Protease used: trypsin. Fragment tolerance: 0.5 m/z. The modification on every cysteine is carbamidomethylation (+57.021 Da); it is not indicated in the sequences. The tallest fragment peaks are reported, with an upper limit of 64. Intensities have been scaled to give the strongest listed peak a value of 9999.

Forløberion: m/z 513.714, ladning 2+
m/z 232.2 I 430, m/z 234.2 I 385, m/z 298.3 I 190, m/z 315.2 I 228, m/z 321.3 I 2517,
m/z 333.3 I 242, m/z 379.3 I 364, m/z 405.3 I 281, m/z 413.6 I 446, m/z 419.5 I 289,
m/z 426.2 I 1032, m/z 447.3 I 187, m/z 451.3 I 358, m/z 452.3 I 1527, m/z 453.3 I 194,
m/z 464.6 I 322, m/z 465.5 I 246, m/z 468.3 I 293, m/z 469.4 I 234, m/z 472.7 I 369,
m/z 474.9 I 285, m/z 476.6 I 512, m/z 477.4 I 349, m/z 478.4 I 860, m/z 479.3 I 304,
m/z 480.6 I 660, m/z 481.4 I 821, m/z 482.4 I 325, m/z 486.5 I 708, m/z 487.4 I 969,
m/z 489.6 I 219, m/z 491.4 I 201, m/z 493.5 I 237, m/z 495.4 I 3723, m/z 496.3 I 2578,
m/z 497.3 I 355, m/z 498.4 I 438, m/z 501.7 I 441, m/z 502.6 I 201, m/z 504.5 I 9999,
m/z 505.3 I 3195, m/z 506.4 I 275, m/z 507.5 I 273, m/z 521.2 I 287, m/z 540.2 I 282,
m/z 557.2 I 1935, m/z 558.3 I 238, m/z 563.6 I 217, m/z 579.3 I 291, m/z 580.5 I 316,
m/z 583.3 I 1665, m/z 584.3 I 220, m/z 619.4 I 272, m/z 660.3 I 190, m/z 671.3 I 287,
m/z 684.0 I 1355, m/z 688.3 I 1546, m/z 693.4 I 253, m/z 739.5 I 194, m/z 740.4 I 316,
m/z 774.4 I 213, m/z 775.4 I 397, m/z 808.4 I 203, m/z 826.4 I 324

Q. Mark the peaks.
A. [(234.2, "y2"), (321.3, "y3"), (452.3, "y4"), (583.3, "y5"), (826.4, "y7"), (693.4, "y6-H2O"), (808.4, "y7-H2O"), (426.2, "b4-H2O"), (557.2, "b5-H2O"), (688.3, "b6-H2O"), (775.4, "b7-H2O"), (504.5, "precursor-H2O²⁺"), (453.3, "y4 isotope"), (584.3, "y5 isotope")]

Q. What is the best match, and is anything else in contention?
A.
#1 EADQMMSSK: 99%

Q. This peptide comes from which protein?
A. BAI1-associated protein 3 (CGI_10020917, K1PNI3), residues 815 to 823 (shared; other genes: 1).

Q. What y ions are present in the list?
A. y2, y3, y4, y5 and y7.

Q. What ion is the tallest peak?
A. The ion at m/z 504.5 is precursor-H2O²⁺, corresponding to the whole peptide after loss of water.